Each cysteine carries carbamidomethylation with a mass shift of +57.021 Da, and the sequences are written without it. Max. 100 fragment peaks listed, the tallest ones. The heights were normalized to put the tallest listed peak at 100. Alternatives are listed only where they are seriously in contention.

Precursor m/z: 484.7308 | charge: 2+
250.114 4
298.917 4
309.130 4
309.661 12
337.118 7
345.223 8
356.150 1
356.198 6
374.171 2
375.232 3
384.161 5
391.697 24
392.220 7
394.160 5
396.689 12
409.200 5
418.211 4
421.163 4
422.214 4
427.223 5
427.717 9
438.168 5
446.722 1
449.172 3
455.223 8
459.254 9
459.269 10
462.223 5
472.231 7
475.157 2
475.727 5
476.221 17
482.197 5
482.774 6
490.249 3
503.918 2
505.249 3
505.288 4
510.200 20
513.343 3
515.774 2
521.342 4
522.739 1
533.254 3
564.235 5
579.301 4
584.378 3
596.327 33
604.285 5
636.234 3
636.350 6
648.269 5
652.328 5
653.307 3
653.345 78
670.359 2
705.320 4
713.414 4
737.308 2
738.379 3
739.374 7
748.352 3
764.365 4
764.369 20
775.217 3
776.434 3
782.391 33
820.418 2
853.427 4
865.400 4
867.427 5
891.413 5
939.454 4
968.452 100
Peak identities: {"345.223": "y3 +LGR", "459.269": "y4 +N", "596.327": "y5 +H", "653.345": "y6 +G", "782.391": "y7 +E", "391.697": "y7²⁺", "853.427": "y8 +A", "427.223": "y8²⁺", "510.200": "b5", "737.308": "b7 +NL", "579.301": "y5-NH3", "764.369": "y7-H2O", "418.211": "y8-H2O²⁺", "482.197": "a5", "475.727": "parent-H2O²⁺", "476.221": "parent-NH3²⁺", "968.452": "parent", "309.130": "int. GHN", "422.214": "int. GHNL"}
Likeliest peptide: DAEGHNLGR [almost certain, 99%]
Modified residues: none
Error: -0.1 ppm
Explained intensity: 60%
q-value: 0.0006
From protein: Large ribosomal subunit protein uL13 (rplM, A0A1M5GAA6)
Organism: Flavobacterium johnsoniae
Precursor neutral mass: 967.447 Da
Peptide ends: one end was not made by the enzyme
Order not shown by the fragments: G8-R9

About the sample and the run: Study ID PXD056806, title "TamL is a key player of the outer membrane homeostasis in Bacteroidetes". Organism(s): Flavobacterium johnsoniae. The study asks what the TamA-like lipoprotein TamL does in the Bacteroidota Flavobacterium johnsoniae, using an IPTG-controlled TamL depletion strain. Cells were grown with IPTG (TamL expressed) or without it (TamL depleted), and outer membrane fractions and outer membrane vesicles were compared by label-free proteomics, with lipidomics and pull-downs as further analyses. Experimental condition: medium: CYE medium. Protease: trypsin. Instrument used: timsTOF Pro.